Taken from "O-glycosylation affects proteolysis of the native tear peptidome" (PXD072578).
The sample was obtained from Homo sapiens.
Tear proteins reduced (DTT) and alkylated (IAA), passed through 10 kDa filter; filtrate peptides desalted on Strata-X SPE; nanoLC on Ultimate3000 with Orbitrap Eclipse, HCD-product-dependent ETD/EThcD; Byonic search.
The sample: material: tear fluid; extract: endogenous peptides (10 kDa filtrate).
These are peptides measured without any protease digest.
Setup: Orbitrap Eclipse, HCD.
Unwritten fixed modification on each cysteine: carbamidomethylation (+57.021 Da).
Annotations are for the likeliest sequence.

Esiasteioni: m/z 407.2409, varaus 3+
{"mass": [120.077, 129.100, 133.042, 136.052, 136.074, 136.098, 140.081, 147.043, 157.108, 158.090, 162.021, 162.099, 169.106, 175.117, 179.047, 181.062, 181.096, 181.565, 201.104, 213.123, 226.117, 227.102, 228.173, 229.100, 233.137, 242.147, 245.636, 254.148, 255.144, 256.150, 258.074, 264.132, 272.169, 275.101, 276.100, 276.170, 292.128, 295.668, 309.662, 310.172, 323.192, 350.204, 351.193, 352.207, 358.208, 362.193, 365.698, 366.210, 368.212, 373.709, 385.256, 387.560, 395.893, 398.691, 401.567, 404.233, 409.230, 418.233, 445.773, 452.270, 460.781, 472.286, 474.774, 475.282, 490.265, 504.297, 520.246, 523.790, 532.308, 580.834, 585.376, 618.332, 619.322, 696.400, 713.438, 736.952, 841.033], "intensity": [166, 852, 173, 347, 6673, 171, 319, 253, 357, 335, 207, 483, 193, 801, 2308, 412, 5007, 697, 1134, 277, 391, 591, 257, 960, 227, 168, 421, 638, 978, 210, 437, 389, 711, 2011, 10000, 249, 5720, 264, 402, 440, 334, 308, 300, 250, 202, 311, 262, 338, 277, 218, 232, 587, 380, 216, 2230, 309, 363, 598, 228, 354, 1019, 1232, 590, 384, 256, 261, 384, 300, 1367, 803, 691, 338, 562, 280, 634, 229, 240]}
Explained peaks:
157.108: y1-H2O
158.090: y1-NH3
175.117: y1
245.636: b4-NH3++
254.148: b4++
255.144: y2-NH3
272.169: y2
309.662: b5-NH3++
323.192: a3
351.193: b3
366.210: b6-NH3++
385.256: y3
401.567: parent-NH3+++
409.230: b7-H2O++
418.233: b7++
472.286: y4
474.774: b8++
490.265: b4-NH3
523.790: y9-NH3++
532.308: y9++
585.376: y5
618.332: b5-NH3
696.400: y6-NH3
713.438: y6
Putative peptide: RGHRQLSLPR [0.99]
Modifications: none
Elemental formula: C51H90N22O13
Error: -4.0 ppm
Share of listed intensity explained: 23%
Protein's organism: Homo sapiens
Precursor neutral mass: 1218.701 Da
Residues the ladder does not order: G2-H3